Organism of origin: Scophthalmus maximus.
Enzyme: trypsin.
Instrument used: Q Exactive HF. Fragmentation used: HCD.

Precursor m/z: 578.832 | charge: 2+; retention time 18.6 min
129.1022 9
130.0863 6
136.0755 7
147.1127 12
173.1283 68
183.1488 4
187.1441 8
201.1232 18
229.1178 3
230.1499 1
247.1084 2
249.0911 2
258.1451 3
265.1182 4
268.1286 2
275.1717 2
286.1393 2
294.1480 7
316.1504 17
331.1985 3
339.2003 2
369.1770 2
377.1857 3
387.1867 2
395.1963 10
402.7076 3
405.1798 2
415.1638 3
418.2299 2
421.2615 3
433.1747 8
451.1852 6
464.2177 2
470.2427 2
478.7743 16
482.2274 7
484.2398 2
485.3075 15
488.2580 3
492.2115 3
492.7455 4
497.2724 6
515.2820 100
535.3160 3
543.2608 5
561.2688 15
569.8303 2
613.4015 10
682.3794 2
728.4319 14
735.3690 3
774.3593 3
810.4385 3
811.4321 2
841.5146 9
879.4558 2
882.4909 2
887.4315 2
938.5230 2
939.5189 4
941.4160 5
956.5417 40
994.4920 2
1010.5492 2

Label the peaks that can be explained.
{"y1-H2O": 129.1022, "y1-NH3": 130.0863, "y1": 147.1127, "a2": 173.1283, "b2": 201.1232, "int. ID": 229.1178, "y2-NH3": 258.1451, "y2": 275.1717, "b3": 316.1504, "int. PLQ": 339.2003, "y7^2": 421.2615, "y8^2": 478.7743, "y4": 485.3075, "y9^2": 535.3160, "parent-H2O^2": 569.8303, "y5": 613.4015, "y6": 728.4319, "y7": 841.5146, "b8": 882.4909, "y8-H2O": 938.5230, "y8-NH3": 939.5189, "y8": 956.5417, "b9": 1010.5492}

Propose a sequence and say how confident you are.
SIDLDKPLQK - confident